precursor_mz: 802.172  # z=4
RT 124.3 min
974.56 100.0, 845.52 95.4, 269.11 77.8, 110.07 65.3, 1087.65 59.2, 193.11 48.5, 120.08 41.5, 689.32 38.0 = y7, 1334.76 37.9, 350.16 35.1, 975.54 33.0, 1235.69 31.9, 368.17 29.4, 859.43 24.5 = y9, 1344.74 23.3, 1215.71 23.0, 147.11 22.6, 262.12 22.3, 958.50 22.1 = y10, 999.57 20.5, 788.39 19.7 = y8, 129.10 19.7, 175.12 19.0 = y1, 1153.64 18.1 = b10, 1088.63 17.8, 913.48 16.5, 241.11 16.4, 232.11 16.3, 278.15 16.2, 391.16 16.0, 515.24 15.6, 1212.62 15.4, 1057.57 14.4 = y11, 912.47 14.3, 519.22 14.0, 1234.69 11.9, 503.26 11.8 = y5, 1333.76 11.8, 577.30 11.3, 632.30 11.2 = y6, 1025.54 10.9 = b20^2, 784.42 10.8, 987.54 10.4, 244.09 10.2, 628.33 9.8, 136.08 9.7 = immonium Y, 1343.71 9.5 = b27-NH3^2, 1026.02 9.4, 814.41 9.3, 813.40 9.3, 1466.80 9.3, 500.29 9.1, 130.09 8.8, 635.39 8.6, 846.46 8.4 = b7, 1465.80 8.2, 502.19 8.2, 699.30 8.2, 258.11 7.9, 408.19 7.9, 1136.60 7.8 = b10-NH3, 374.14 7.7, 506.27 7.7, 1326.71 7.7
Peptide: QGLYDRLPPLPVTPGMEGAGVVVAVGEGVGDR [90%]
Formula: C141H229N39O44S | Intensity explained: 16% | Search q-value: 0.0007 | Source protein: Synaptic vesicle membrane protein VAT-1 homolog (Vat1, Q62465) | Protein's organism: Mus musculus | Observed mass: 3204.659 Da
Likely also present: HMVFLGGAVLADIMK, 2+, precursor 801.43. Ions: y1 = 147.11, b2 = 269.11, y2 = 278.15, b3 = 368.17, y4 = 506.27, b4 = 515.24, y5 = 577.30, b5 = 628.33, b8 = 813.40, b9 = 912.47, y12 = 1234.69, y13 = 1333.76

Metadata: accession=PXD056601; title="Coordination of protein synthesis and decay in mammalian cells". Sample organism: Mus musculus. Proteolysis: trypsin. Fragmentation by HCD; spectra measured on Orbitrap Exploris 480.